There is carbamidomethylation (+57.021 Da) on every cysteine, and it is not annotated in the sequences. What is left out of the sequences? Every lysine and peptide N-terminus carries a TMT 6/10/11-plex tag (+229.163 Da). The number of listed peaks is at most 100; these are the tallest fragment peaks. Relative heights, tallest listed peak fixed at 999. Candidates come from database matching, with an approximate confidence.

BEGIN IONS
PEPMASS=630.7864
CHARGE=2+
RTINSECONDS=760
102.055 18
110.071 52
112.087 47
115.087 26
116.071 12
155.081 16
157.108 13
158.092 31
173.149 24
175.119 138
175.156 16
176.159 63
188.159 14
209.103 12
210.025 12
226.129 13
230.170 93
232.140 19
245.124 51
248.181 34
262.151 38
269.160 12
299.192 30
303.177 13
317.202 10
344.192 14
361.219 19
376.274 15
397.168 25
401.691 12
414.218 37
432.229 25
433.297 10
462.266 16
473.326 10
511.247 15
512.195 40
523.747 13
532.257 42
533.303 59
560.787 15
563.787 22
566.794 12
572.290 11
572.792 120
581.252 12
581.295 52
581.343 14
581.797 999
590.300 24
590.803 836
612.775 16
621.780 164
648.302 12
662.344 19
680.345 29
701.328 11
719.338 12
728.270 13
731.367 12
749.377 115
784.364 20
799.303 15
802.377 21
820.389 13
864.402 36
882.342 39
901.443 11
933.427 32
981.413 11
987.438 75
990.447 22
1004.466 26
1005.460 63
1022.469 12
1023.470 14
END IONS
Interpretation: S(ph)DSEATVSR
How sure: near certain
PTMs: phosphorylation on S1
Molecular formula: C44[13C]4H83N13[15N]O23P
Precursor error: -1.2 ppm
Organism: Danio rerio
Order not fixed by the main ion series: none
Labelled peaks: [(175.119, "y1+ +R"), (262.151, "y2+ +S"), (361.219, "y3+ +V"), (462.266, "y4+ +T"), (533.303, "y5+ +A"), (662.344, "y6+ +E"), (749.377, "y7+ +S"), (864.402, "y8+ +D"), (397.168, "b1+ +S(ph)"), (512.195, "b2+ +D"), (728.270, "b4+ +SE"), (799.303, "b5+ +A"), (157.108, "y1-H2O+"), (158.092, "y1-NH3+"), (245.124, "y2-NH3+"), (344.192, "y3-NH3+"), (731.367, "y7-H2O+"), (414.218, "b2-H3PO4+"), (701.328, "b5-H3PO4+"), (802.377, "b6-H3PO4+"), (882.342, "b6-H2O+"), (901.443, "b7-H3PO4+"), (981.413, "b7-H2O+"), (581.797, "prec-H3PO4++"), (621.780, "prec-H2O++"), (102.055, "Imm-E"), (112.087, "Imm-R-NH3"), (230.170, "whole tag")]

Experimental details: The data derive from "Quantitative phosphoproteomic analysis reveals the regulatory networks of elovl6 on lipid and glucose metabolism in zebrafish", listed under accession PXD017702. Source organism: Danio rerio. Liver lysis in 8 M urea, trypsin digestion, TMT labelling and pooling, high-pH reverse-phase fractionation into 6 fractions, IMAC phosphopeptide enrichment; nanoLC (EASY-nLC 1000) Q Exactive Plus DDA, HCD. Sample conditions: material: liver; extract: IMAC phosphopeptide enrichment; tmt mix: wild type and elovl6 knockout livers. Cleaved with trypsin. Spectra from Q Exactive Plus, fragmentation method HCD.